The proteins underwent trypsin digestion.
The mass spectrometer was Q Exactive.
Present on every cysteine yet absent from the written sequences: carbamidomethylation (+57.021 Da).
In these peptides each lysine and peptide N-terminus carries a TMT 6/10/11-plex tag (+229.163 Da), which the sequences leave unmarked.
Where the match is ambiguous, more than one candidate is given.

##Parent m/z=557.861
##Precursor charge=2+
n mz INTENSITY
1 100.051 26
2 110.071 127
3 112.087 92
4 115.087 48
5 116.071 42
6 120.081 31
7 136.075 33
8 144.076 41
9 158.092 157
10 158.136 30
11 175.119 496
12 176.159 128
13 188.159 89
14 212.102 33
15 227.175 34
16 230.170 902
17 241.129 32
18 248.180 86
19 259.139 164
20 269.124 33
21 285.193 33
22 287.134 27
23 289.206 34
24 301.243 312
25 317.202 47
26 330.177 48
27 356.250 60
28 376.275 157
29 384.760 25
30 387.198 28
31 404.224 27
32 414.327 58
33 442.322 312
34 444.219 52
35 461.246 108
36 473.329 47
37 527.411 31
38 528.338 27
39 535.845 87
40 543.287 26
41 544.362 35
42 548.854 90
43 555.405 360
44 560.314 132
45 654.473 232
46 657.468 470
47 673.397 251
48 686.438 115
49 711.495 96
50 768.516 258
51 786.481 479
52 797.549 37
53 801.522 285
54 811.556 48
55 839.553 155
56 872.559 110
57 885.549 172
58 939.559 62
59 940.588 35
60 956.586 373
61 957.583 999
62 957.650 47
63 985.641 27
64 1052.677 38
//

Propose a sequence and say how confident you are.
VILVGGATR
Assignment confidence: near certain, 99%

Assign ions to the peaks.
175.119 y1 | 404.224 y4 | 461.246 y5 | 560.314 y6 | 673.397 y7 | 786.481 y8 | 442.322 b2 | 555.405 b3 | 654.473 b4 | 711.495 b5 | 768.516 b6 | 839.553 b7 | 158.092 y1-NH3 | 259.139 y2-NH3 | 330.177 y3-NH3 | 387.198 y4-NH3 | 444.219 y5-NH3 | 543.287 y6-NH3 | 301.243 a1 | 414.327 a2 | 527.411 a3 | 811.556 a7 | 548.854 precursor-H2O^2 | 227.175 internal IL | 287.134 internal GGAT | 112.087 imm(R-NH3) | 230.170 whole tag

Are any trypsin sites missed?
No missed sites.

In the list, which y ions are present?
y1, y4, y5, y6, y7 and y8.

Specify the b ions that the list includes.
b2, b3, b4, b5, b6 and b7.

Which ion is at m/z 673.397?
The signal at m/z 673.397 is annotated y7: the last 7 residues (LVGGATR), charge 1+.